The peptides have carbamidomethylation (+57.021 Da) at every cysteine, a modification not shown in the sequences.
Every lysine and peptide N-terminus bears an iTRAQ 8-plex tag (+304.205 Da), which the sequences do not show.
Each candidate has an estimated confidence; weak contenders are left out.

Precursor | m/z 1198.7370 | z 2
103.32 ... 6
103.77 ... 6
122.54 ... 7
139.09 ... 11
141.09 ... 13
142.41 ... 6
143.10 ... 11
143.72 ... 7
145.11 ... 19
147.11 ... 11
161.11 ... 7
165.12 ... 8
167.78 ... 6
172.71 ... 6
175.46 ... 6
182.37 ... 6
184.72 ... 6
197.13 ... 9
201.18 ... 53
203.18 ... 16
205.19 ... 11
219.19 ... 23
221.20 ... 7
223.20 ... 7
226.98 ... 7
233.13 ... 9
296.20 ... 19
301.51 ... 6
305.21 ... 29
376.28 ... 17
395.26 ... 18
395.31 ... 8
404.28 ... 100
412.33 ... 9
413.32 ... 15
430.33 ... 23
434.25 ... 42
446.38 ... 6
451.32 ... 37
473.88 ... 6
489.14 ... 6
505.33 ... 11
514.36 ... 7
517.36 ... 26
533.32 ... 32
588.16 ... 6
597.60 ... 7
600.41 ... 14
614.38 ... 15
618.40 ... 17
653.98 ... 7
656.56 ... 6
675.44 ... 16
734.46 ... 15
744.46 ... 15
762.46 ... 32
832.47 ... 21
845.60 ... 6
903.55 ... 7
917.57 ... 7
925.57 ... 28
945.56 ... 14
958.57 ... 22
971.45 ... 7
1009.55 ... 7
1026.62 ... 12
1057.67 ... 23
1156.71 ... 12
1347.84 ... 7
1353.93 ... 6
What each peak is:
451.32 → y1
614.38 → y2
925.57 → y5
1026.62 → y6
404.28 → b1
517.36 → b2
618.40 → b3
675.44 → b4
762.46 → b5
958.57 → b7
1057.67 → b8
1156.71 → b9
600.41 → b3-18
744.46 → b5-18
376.28 → a1
296.20 → PVV internal
395.26 → PVVV internal
305.21 → cleaved tag
Candidates, best first: {"VLTGSPVVVITTPTIYK": 0.99}
Formula: C98[13C]14H190N24[15N]2O30
Theoretical neutral mass: 2395.4552 Da
Bond coverage: 12 of 16
Protein: Cyclic nucleotide-binding domain-containing protein (PHATRDRAFT_44387, B7FTX6)
Location: 555-571
Protein's organism: Phaeodactylum tricornutum
Measured neutral mass: 2395.459 Da
Order not shown by the fragments: P6-V7, I10-T11, P13-I15

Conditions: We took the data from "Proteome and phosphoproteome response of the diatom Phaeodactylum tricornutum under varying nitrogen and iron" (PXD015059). The biological material was derived from Phaeodactylum tricornutum. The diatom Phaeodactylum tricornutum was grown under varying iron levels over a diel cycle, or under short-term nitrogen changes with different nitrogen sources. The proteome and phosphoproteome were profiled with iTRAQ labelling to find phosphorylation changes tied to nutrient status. The peptides come from proteins digested with trypsin. Mass spectrometer used: LTQ Orbitrap Velos.